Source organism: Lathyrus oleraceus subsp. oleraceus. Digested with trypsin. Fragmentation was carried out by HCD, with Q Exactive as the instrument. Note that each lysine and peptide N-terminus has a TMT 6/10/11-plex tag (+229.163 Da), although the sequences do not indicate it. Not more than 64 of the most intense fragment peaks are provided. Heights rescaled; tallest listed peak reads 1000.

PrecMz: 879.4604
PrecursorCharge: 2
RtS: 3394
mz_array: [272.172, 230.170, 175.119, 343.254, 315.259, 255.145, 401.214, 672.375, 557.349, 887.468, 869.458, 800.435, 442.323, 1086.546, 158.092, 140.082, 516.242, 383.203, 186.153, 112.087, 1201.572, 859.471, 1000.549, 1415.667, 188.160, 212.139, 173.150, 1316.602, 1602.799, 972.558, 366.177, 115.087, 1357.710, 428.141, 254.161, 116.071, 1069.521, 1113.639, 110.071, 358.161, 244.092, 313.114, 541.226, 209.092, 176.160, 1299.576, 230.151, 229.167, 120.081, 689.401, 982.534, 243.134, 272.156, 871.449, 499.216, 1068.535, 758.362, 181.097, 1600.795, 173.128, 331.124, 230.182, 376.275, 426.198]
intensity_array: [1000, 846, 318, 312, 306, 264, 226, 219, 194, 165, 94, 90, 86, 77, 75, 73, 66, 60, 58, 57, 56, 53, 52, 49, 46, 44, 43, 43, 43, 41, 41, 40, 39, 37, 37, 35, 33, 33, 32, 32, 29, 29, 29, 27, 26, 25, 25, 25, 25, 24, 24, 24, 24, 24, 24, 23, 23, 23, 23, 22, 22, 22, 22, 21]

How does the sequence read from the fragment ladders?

Neutral precursor mass: 1756.906 Da, from m/z 879.4604 at charge 2+.

The y ladder begins at 19.018 (water plus a proton) and is read from the C-terminus:
y1 175.119: +156.101 = R
y2 272.172: +97.053 = P
y3 401.214: +129.042 = E
y4 516.242: +115.028 = D
y6 758.362: +242.120 = a mass that would fit E + L/I, or N + Q
y7 871.449: +113.087 = L/I
y9 1086.546: +215.097 = a mass that would fit N + T, or Q + S
y10 1201.572: +115.026 = D
y11 1316.602: +115.030 = D
y12 1415.667: +99.065 = V
Subtract the last y ion from the whole peptide (MH+): 342.25 = L/I with the terminal +229.16

b series, read from the N-terminus, beginning at a proton (1.007):
b1 343.254: +342.247 = L/I with the terminal +229.16
b2 442.323: +99.069 = V
b3 557.349: +115.026 = D
b4 672.375: +115.026 = D
b5 800.435: +128.060 = Q
b6 887.468: +87.033 = S
b7 1000.549: +113.081 = L/I
b8 1113.639: +113.090 = L/I
b10 1357.710: +244.071 = a mass that would fit D + E, or M(+15.99) + P
Between the last b ion and the whole peptide (MH+ - H2O): 382.19 = a gap (residues unknown)

Joining the ladders at b 1113.639 and y 516.242: 129.04 = E

The match is the peptide IVDDQSILEDEPR. Its calculated mass is 1756.905 Da. The ladders do not distinguish L from I.

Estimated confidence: confident
Annotation: 272.17: y2, 230.17: cleaved tag, 175.12: y1, 343.25: b1, 315.26: a1, 255.15: y2-NH3, 401.21: y3, 672.38: b4, 557.35: b3, 887.47: b6, 869.46: b6-H2O, 800.44: b5, 442.32: b2, 1086.55: y9, 158.09: y1-NH3, 516.24: y4, 383.20: y3-H2O, 112.09: imm. R-NH3, 1201.57: y10, 859.47: a6, 1000.55: b7, 1415.67: y12, 1316.60: y11, 972.56: a7, 1357.71: b10, 254.16: y2-H2O, 1069.52: y9-NH3, 1113.64: b8, 358.16: int(LED), 244.09: int(DQ), 313.11: int(DQS-H2O), 1299.58: y11-NH3, 982.53: b7-H2O, 243.13: int(LE), 871.45: y7, 499.22: y4-NH3, 1068.54: y9-H2O, 758.36: y6, 331.12: int(DQS)